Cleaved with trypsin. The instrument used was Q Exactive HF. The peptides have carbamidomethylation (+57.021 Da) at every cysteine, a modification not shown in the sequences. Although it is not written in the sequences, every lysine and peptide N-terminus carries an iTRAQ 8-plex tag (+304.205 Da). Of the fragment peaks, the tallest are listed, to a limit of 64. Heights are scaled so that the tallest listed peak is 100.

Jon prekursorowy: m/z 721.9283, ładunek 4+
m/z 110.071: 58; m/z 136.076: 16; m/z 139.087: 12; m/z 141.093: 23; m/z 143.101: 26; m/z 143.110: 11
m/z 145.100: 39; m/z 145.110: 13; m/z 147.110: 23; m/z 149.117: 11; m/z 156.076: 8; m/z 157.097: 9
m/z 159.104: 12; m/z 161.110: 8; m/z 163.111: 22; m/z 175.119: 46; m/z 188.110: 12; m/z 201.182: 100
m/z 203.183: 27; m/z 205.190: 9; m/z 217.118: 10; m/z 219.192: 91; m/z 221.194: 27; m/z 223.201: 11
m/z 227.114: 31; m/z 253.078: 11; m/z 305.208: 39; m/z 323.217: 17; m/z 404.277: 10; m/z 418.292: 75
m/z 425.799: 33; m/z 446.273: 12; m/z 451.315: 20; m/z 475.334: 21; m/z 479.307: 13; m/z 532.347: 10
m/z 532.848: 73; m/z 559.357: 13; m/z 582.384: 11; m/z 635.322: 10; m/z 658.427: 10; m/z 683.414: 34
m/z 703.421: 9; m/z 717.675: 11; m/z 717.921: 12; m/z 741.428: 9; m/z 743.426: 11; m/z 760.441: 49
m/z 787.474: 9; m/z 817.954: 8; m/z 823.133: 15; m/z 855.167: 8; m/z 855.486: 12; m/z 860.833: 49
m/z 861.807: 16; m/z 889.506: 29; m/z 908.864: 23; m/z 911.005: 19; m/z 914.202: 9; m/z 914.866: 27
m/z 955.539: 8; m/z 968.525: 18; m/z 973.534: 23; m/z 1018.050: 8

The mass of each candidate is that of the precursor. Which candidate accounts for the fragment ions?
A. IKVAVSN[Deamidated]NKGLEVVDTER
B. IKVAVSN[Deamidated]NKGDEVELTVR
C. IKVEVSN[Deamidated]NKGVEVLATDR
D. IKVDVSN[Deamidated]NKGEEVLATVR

D, peptide IKVDVSN[Deamidated]NKGEEVLATVR.

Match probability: 0.95
Interpreted peaks:
y1	175.12
b1	418.29
b2++	425.80
y4	446.27
b3++	475.33
b4++	532.85
y5	559.36
b5++	582.38
y6	658.43
b7++	683.41
y10++	703.42
prec-NH3++++	717.68
prec-NH3++++ isotope	717.92
y11++	760.44
y7	787.47
y12++	817.95
y17+++	823.13
y14++	911.01
y15++	968.53
y9	973.53
y16++	1018.05